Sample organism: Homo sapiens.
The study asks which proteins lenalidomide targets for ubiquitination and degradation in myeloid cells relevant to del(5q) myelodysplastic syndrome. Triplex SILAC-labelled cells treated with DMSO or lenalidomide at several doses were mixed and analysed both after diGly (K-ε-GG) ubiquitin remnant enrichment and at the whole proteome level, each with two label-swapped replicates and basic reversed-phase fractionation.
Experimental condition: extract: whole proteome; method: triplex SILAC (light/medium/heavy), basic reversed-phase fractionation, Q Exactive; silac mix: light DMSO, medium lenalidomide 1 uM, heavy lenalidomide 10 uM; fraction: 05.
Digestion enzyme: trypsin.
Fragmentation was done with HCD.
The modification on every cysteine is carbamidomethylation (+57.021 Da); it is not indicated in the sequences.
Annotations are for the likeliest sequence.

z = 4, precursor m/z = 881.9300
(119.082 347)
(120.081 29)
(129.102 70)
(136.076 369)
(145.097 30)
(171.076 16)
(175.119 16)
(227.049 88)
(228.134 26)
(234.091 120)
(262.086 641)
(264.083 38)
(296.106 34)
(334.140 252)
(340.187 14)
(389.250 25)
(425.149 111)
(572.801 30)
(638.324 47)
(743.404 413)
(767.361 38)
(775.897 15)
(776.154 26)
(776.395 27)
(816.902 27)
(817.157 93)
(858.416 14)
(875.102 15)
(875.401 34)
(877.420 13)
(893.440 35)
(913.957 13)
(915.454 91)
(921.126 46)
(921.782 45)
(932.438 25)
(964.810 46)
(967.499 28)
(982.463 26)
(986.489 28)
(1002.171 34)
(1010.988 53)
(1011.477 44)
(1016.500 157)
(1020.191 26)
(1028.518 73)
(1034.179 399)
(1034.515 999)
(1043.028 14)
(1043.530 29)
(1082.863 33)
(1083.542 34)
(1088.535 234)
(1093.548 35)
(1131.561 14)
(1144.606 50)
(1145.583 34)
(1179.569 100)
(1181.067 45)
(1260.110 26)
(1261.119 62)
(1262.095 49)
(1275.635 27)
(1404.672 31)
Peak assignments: y1 +R (175.119), y3 +TL (389.250), y6 +PQE (743.404), y8 +GD (915.454), y9 +T (1016.500), y10 +K (1144.606), y10^2 (572.801), y11 +M (1275.635), y11^2 (638.324), y12 +E (1404.672), y13^2 +E (767.361), y15^2 +TD (875.401), y17^2 +TI (982.463), y18^2 +G (1010.988), y25^3 (921.126), y28^3 +PLE (1034.179), y29^3 +Y (1088.535), b2 +TC (262.086), b3 +Y (425.149), a2 (234.091), precursor-H2O^4 (877.420), internal-PLE (340.187), imm(Y) (136.076), y28^3 M+1 (1034.515)
Top candidate: TCYPLESRPSLSLGTITDEEMKTGDPQETLR 99%
Mods: only the fixed ones | Monoisotopic mass: 3523.6811 Da | Matched intensity: 66% | Source protein: Nuclear mitotic apparatus protein 1 (NUMA1, Q14980) | Species: Homo sapiens | Observed mass: 3523.691 Da